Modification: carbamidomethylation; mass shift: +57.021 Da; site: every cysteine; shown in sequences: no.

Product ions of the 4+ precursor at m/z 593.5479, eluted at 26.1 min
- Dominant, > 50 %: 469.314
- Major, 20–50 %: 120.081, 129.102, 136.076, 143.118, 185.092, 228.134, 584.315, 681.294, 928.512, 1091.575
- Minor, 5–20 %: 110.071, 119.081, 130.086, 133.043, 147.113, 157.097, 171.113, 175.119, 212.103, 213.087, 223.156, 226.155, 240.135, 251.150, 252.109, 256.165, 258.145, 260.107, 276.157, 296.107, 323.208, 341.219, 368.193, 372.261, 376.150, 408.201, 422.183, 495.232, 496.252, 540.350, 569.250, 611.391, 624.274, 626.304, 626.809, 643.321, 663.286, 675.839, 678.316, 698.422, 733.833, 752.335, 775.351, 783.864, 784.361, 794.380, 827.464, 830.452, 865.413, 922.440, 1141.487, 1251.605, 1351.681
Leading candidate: GVHNSEGLAGVVCYTESAAPPKK
Posterior probability: 0.99
Elemental formula: C102H163N29O34S | Explained intensity: 67% | Bond coverage: 19 of 22 | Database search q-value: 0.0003
Labelled peaks: y1 +K (147.113) | y3 +PK (372.261) | y4 +P (469.314) | y5 +A (540.350) | y6 +A (611.391) | y7 +S (698.422) | y8 +E (827.464) | y9 +T (928.512) | y10 +Y (1091.575) | y11 +C (1251.605) | y11^2 (626.304) | y12^2 +V (675.839) | b2 +GV (157.097) | b4 +HN (408.201) | b5 +S (495.232) | b6 +E (624.274) | b7 +G (681.294) | b8 +L (794.380) | b9 +A (865.413) | b10 +G (922.440) | y1-17 (130.086) | b7-18 (663.286) | a2 (129.102) | GL-28 internal (143.118) | GL internal (171.113) | PK internal (226.155) | AGV internal (228.134) | AAP internal (240.135) | HN internal (252.109) | GVV internal (256.165) | VC internal (260.107) | PPK internal (323.208) | LAGV internal (341.219) | imm H (110.071) | imm C(cam) (133.043) | imm Y (136.076) | y11^2 13C (626.809)

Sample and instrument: The enzyme used for digestion was trypsin. Instrument = Q Exactive.